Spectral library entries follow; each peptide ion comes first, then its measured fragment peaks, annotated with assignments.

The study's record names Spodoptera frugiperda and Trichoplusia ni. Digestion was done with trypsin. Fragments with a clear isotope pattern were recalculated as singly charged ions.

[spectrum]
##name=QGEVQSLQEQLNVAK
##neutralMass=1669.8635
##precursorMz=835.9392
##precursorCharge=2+
     Ion m/z        Abund          ion
======================================
      129.10           27       y1-H2O
      130.09           17       y1-NH3
      136.08           13
      147.11           31           y1
      168.08           19       b2-H2O
      169.06           21       b2-NH3
      183.11           17
      186.09           41           b2
      215.14           24
      216.10           15  internal-QS
      218.15           55           y2
      228.13           36  internal-VQ
      243.13           32
      258.11           17  internal-QE
      270.11           13
      297.12           29       b3-H2O
      298.10           61       b3-NH3
      315.13          100           b3
      317.22           22           y3
      351.17           36
      369.18           38
      396.19           25       b4-H2O
      397.17           34       b4-NH3
      414.19           17
      431.26           42           y4
      524.25           14       b5-H2O
      544.35           25           y5
      594.25           19
      672.40           20           y6
      801.45           27           y7
      912.48           29       y8-NH3
      929.50           30           y8
      953.41           16
     1014.59           20
     1042.59           26           y9
     1129.62           57          y10
     1240.66           27      y11-NH3
     1257.68           23          y11
     1356.75           14          y12
     1652.86           22
Estimated probability: 99%

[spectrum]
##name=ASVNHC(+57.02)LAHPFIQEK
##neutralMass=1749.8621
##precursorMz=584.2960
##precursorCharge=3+
     Ion m/z        Abund          ion
======================================
      110.07           37   immonium H
      129.10           17       y1-H2O
      130.09           14       y1-NH3
      136.08            4
      147.11           21           y1
      157.10            5
      159.08            4           b2
      185.16          100
      213.16           22
      217.13            8
      240.13            5       b3-H2O
      240.17            4
      245.13           10
      252.11            4
      258.14            5           b3
      260.20           14
      268.17            7
      276.16            4           y2
      325.15            4
      325.19            4
      357.25            4
      358.21            4 internal-PFI
      359.26           11
      382.17           12
      387.19            5       y3-NH3
      404.21            4           y3
      424.22            5
      481.24           13
      510.33           10
      517.30            5           y4
      527.35            8
      614.39            5
      664.37            5           y5
      683.41           10
      740.43           97
      761.42           17           y6
      782.36            4           b7
      789.40           10
      839.50           20
      853.40            7           b8
Estimated probability: 99%

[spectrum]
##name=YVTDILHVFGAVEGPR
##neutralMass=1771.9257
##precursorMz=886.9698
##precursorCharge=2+
     Ion m/z        Abund          ion
======================================
      110.07           26   immonium H
      120.08           19   immonium F
      129.10            8
      136.08           28   immonium Y
      147.11            8
      169.13           10
      175.12           13           y1
      185.16           12
      201.12            8  internal-VT
      209.14            8 internal-HV-CO
      219.11            9
      233.13           25
      235.14           41           a2
      237.14           10  internal-HV
      244.17            9
      251.15           10  internal-LH
      255.15            7       y2-NH3
      261.13           11
      263.14           37           b2
      329.19           37           y3
      330.17           13 internal-TDI
      479.21           29           b4
      592.30           11           b5
      685.36           21           y7
      706.41           13
      828.53            9
      832.43           76           y8
      842.44           14           b7
      931.50           61           y9
      941.61            7
     1056.64           14
     1068.56          100          y10
     1127.68           25
     1181.64           47          y11
     1255.74           17
     1326.77           19
     1510.80            8          y14
     1511.84           14
     1512.87            8
     1772.92           15
Estimated probability: 99%

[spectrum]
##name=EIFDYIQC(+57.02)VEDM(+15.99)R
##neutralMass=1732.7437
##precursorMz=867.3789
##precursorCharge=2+
     Ion m/z        Abund          ion
======================================
      120.08           77   immonium F
      129.10           10
      136.08           57   immonium Y
      175.12           26           y1
      183.08           19
      197.13           21
      200.10           44
      215.14          100           a2
      225.12           13       b2-H2O
      226.12           13
      243.13           44           b2
      258.16           49     y2-CH4SO
      263.10           61  internal-FD
      322.15           34           y2
      344.15           11 internal-VED
      372.19           23
      426.17           21 internal-FDY
      437.18           10           y3
      487.22           29       b4-H2O
      502.23           10     y4-CH4SO
      505.23           11           b4
      566.22           14           y4
      601.30           11     y5-CH4SO
      761.32           33     y6-CH4SO
      825.32           20           y6
      846.42           13
      872.36           23
      889.38           59     y7-CH4SO
      936.36           13       y7-NH3
      953.38           28           y7
      961.45           12
     1002.47           44     y8-CH4SO
     1066.47           16           y8
     1076.47           24
     1165.53           27     y9-CH4SO
     1280.56           27      b10-NH3
     1304.58           11
     1419.62           16
     1427.63           21    y11-CH4SO
     1532.69           11
Estimated probability: 99%

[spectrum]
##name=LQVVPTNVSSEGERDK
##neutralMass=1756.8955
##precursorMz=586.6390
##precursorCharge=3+
     Ion m/z        Abund          ion
======================================
      110.07           24
      129.10           16       y1-H2O
      131.12           39
      136.08           21
      143.12           15
      147.11           15           y1
      156.08           14
      171.11           29 internal-PT-CO
      171.15           15
      175.12           21
      186.12           59 internal-NV-CO
      199.11           17  internal-PT
      213.09           11
      214.12           35  internal-NV
      223.11           19
      225.12           20       b2-NH3
      240.13           13
      242.15           72           b2
      258.14           11
      295.14           13 internal-PTN-H2O
      313.15           22 internal-PTN
      327.20           20 internal-QVV
      341.22           20           b3
      352.20           10
      361.20           20
      384.23           10
      412.22           11 internal-VPTN
      604.31           14           y5
      732.37           14
      802.43           35
      820.38           18           y7
      845.46           11
      907.41           57           y8
      958.54           11
     1006.48           13           y9
     1120.52           28          y10
     1221.57           26          y11
     1300.60           17      y12-H2O
     1318.62          100          y12
     1417.69           13          y13
Estimated probability: 99%